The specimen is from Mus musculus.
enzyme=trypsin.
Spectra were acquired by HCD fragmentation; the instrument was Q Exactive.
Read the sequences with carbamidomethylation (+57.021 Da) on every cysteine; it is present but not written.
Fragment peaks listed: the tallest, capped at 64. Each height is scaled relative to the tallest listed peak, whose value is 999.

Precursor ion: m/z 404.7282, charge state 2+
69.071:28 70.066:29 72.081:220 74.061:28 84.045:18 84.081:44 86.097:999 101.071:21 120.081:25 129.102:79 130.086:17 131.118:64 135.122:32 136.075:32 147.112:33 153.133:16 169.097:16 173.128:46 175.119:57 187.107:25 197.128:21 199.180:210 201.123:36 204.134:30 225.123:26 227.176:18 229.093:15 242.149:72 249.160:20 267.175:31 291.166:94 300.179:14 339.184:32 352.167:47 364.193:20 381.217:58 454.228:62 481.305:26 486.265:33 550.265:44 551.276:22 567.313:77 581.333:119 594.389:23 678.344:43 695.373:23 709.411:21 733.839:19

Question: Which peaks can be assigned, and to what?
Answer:
- 147.112: y1+
- 204.134: y2+
- 291.166: y3+
- 454.228: y4+
- 567.313: y5+
- 695.373: y6+
- 242.149: b2+
- 129.102: y1-H2O+
- 130.086: y1-NH3+
- 187.107: y2-NH3+
- 678.344: y6-NH3+
- 339.184: y6-H2O++
- 225.123: b2-NH3+
- 84.045: imm. Q-NH3
- 84.081: imm. K-NH3
- 86.097: imm. L/I
- 101.071: imm. Q
- 136.075: imm. Y

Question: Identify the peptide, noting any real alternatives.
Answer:
1. IQIYSGK, 0.90

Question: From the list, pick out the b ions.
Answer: b2.

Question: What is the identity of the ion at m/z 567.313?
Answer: The annotation at m/z 567.313 is y5+, which stands for the last 5 residues (IYSGK), charge 1+.

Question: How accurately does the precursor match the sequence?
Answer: The theoretical value, m/z 404.7318, yields a relative error of -8.9 ppm.